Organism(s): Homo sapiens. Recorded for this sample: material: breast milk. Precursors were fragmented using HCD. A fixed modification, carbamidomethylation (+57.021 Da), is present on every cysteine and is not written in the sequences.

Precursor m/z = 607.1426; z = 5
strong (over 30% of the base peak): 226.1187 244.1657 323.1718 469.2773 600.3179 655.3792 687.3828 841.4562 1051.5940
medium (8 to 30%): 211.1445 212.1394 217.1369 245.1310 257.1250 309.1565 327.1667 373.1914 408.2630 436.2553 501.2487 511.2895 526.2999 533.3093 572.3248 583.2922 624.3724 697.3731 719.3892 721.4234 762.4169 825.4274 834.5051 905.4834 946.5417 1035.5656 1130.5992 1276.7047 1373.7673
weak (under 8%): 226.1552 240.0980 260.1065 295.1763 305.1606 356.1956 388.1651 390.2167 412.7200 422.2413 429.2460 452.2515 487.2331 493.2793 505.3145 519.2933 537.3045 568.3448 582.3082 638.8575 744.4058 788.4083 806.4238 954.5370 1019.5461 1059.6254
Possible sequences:
#1 LMQQVPQPIPQTLALPPQPLWSVPQPK | 0.99
Elemental formula: C142H227N35O36S; Precursor error: +1.2 ppm; Intensity explained: 84%; Protein match: Beta-casein (CSN2, P05814); Taxon: Homo sapiens; Stretches of unproven order: L1-M2, P8-I9, P10-L15, P17-Q18, P24-Q25, P26-K27
Fragment assignments: internal PI (211.1445), a2 (217.1369), internal PQ (226.1187), y2-H2O (226.1552), y2 (244.1657), b2 (245.1310), internal QQ (257.1250), internal MQ (260.1065), internal PQT-H2O (309.1565), internal PQP (323.1718), internal PQT (327.1667), internal QQV (356.1956), b3 (373.1914), internal MQQ (388.1651), y7-NH3++ (412.7200), internal VPQP (422.2413), internal PQPI (436.2553), y4-NH3 (452.2515), y4 (469.2773), internal MQQV (487.2331), b4 (501.2487), internal PQTLA (511.2895), y9++ (526.2999), internal PQPIP (533.3093), internal PIPQT (537.3045), y5 (568.3448), a5 (572.3248), b5-H2O (582.3082), b5-NH3 (583.2922), b5 (600.3179), internal PQTLAL (624.3724), y11++ (638.8575), y6 (655.3792), y12++ (687.3828), b6 (697.3731), internal PPQPLW (719.3892), b7 (825.4274), y7 (841.4562), y8 (954.5370), b9 (1035.5656), y9 (1051.5940), y11 (1276.7047), y12 (1373.7673)